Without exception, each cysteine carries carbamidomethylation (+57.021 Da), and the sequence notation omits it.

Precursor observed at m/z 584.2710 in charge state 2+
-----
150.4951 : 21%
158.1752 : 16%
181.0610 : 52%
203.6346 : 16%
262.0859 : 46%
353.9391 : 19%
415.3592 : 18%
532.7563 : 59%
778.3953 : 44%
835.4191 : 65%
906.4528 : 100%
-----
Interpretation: NM(+15.99)AGPSNPHAR
Confidence in the match: 90%
Modified residues: oxidation on M2
Elemental formula: C46H74N18O16S
Calculated mass: 1166.5251 Da
Mass error: +2.0 ppm
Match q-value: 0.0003
Peak labels: b2 (262.0859), y7 (778.3953), y8 (835.4191), y9 (906.4528)

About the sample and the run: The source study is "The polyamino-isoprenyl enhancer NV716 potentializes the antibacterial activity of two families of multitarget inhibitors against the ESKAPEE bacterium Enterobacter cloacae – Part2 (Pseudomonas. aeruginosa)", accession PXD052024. The sample derives from Pseudomonas aeruginosa BWHPSA046. Sample details: strain: PAO1; material: total cell lysate; extract: streptavidin enrichment of desthiobiotin-clicked proteins. Peptides were produced with trypsin as the protease. Spectrometer: Q Exactive Plus. Peaks come from MaxQuant's processed lists, in which most multiply charged fragments are given as 1+.